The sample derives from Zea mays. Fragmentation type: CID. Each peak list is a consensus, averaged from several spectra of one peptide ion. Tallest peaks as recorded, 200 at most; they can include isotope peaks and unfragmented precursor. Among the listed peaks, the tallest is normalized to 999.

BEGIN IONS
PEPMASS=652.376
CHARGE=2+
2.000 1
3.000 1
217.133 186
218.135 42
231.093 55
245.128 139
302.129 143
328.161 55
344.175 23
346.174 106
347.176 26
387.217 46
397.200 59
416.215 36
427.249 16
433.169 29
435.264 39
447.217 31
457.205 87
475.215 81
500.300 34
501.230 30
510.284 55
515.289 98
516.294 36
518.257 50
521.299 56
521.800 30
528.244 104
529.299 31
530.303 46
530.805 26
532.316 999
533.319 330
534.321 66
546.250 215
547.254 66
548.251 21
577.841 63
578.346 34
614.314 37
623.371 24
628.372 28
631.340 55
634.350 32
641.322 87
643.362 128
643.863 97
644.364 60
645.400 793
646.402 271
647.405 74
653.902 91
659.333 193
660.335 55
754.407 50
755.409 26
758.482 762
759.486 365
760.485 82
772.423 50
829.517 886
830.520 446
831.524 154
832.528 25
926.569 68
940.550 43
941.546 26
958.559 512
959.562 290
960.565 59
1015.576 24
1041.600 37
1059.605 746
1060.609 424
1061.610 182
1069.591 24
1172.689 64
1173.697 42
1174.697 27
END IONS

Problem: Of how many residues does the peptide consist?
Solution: Its length is 11 residues.

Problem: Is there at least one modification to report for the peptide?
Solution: No, none.

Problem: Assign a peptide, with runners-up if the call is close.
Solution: MLTEALLPLFR, 99%

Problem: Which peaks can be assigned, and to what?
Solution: 435.26 [y3], 532.32 [y4], 645.40 [y5], 758.48 [y6], 829.52 [y7], 958.56 [y8], 1059.61 [y9], 530.30 [y9^2], 1172.69 [y10], 245.13 [b2], 346.17 [b3], 475.22 [b4], 546.25 [b5], 659.33 [b6], 772.42 [b7], 515.29 [y4-NH3], 628.37 [y5-NH3], 940.55 [y8-H2O], 1041.60 [y9-H2O], 521.30 [y9-H2O^2], 577.84 [y10-H2O^2], 328.16 [b3-H2O], 457.21 [b4-H2O], 528.24 [b5-H2O], 641.32 [b6-H2O], 754.41 [b7-H2O], 217.13 [a2], 447.22 [a4], 518.26 [a5], 631.34 [a6], 643.36 [prec-H2O^2], 231.09 [internal-TE], 302.13 [internal-TEA], 344.18 [internal-LTE], 427.25 [internal-EALL], 218.14 [a2 M+1], 347.18 [b3 M+1], 516.29 [y4-NH3 M+1], 521.80 [y9-H2O^2 M+1], 530.81 [y9^2 M+1], 533.32 [y4 M+1], 534.32 [y4 M+2], 547.25 [b5 M+1], 548.25 [b5 M+2], 578.35 [y10-H2O^2 M+1], 643.86 [prec-H2O^2 M+1], 644.36 [prec-H2O^2 M+2], 646.40 [y5 M+1], 647.41 [y5 M+2], 660.34 [b6 M+1], 755.41 [b7-H2O M+1], 759.49 [y6 M+1], 760.49 [y6 M+2], 830.52 [y7 M+1], 831.52 [y7 M+2], 832.53 [y7 M+3], 941.55 [y8-H2O M+1], 959.56 [y8 M+1], 960.57 [y8 M+2], 1060.61 [y9 M+1], 1061.61 [y9 M+2], 1173.70 [y10 M+1], 1174.70 [y10 M+2]